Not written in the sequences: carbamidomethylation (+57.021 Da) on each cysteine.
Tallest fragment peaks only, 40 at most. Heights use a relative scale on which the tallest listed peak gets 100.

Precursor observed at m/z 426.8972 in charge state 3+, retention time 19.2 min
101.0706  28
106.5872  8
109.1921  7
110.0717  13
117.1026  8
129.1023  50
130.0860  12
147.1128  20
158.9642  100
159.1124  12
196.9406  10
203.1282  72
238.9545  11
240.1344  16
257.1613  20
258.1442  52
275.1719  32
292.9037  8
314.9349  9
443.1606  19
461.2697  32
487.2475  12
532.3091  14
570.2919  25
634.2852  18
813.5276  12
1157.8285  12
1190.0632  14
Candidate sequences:
  KTQEM[+15.9949]IASVQK	99%
Modified residues: oxidation on M5; Formula: C53H95N15O19S; Precursor mass error: +3.8 ppm; Protein: Sec translocon accessory complex subunit YajC (HMPREF9195_00362, A0AA87NVK5); Residues: 43-53; Observed mass: 1277.670 Da; Residues whose order the peaks leave open: K1-E4, S8-V9
Interpreted peaks:
* 101.0706 = imm Q
* 129.1023 = y1-H2O
* 130.0860 = y1-NH3
* 147.1128 = y1
* 257.1613 = y2-H2O
* 258.1442 = y2-NH3
* 275.1719 = y2
* 461.2697 = y4
* 487.2475 = b4
* 532.3091 = y5
* 570.2919 = b5-CH4SO
* 634.2852 = b5

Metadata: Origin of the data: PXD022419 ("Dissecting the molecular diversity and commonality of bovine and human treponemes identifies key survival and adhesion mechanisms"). Experimental condition: material: cell pellet. The sample was digested using trypsin. Instrument: Q Exactive.